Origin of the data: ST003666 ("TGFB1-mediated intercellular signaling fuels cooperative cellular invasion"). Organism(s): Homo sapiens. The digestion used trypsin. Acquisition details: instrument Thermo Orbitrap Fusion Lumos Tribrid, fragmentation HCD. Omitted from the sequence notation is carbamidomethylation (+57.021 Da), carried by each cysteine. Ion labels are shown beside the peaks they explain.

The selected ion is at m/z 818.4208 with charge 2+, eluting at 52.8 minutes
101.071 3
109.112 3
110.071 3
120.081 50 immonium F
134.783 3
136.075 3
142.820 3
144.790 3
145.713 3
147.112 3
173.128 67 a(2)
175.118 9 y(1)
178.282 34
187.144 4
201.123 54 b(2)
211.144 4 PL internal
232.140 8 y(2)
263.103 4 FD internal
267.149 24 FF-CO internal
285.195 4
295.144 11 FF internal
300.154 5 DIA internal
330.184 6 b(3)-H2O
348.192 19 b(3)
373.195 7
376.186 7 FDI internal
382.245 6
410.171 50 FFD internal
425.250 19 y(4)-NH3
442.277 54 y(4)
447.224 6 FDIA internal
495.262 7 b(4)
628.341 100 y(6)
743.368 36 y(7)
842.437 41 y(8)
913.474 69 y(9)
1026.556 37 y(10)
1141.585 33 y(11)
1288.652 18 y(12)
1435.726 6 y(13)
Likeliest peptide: TVFFDIAVDGEPLGR
Estimated confidence: 0.99
Modifications: none | Chemical formula: C75H114N18O23 | Error: -2.1 ppm | Explained intensity: 90% | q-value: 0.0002 | From protein: Peptidyl-prolyl cis-trans isomerase A (PPIA, P62937) | Position in protein: 5-19 | Species: Homo sapiens | Precursor neutral mass: 1634.827 Da | Termini: one end was not made by the enzyme | Order not fixed by the main ion series: T1-V2, G10-E11, P12-L13